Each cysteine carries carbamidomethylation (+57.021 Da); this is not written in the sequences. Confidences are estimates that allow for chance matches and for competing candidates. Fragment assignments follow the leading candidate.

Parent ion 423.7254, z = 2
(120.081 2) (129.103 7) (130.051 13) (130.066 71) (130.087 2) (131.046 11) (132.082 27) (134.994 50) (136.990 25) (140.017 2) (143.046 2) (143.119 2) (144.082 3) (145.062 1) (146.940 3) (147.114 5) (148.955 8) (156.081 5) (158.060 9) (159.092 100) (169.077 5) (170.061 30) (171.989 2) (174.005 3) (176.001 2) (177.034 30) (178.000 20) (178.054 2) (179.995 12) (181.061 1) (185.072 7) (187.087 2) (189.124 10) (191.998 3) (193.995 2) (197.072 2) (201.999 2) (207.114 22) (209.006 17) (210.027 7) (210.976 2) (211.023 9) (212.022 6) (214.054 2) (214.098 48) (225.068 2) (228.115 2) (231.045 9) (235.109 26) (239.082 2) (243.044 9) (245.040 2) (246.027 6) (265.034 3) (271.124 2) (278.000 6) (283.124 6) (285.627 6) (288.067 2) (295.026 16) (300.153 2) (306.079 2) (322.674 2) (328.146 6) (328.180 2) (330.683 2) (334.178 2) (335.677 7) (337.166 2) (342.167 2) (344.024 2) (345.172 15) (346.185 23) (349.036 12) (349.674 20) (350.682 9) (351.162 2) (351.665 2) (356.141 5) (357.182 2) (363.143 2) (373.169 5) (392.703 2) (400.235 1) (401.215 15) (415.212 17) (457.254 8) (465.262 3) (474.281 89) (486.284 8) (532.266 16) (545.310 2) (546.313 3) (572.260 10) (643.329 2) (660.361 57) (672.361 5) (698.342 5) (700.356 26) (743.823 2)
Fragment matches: y1-H2O 129.103; y1-NH3 130.087; y1 147.114; imm W 159.092; y5^2 330.683; a2 345.172; b2 373.169; y3-NH3 400.235; prec-NH3^2 415.212; y4-NH3 457.254; y4 474.281; y5-NH3 643.329; y5 660.361
Candidates, best first:
1. WWGNRK (50%)
Neutral mass: 845.436 Da

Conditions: Organism of origin: Homo sapiens. Sample conditions: strain: HEK293; material: cells; method: affinity purification LC-MS/MS, Q Exactive; treatment: Nematostella GW182 full-length bait. The proteins were cleaved with trypsin. Fragmentation | HCD.